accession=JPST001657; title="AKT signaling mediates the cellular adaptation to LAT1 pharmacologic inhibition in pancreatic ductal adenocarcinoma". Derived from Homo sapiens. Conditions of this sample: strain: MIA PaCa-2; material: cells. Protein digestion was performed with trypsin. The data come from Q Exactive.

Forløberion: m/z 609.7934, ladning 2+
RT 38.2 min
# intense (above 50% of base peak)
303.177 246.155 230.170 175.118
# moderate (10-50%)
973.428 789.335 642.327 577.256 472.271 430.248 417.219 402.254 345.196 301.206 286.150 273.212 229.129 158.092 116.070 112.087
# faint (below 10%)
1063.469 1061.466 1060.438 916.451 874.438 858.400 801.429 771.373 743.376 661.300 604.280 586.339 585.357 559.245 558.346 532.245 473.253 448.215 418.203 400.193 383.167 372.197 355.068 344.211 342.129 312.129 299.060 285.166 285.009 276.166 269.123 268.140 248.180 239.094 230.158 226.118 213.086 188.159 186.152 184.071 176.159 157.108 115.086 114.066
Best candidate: [TMT6plex]-AEPDESN[Deamidated]AR
Reliability: 0.99
Mods: a TMT 6/10/11-plex tag on the N-terminus and deamidation on N7; Chemical formula: C46[13C]4H80N13[15N]O21; Precursor mass error: -0.4 ppm; Backbone bonds with an ion: 7 of 8; Measured neutral mass: 1217.572 Da
Annotated peaks:
112.087	immonium R-17
157.108	y1-18
158.092	y1-17
175.118	y1
213.086	internal PD
229.129	y2-17
230.170	whole tag
246.155	y2
273.212	a1
301.206	b1
342.129	internal EPD
402.254	a2
430.248	b2
448.215	y4
559.245	y5-18
577.256	y5
642.327	b4
743.376	a5
771.373	b5
789.335	y7
858.400	b6
973.428	b7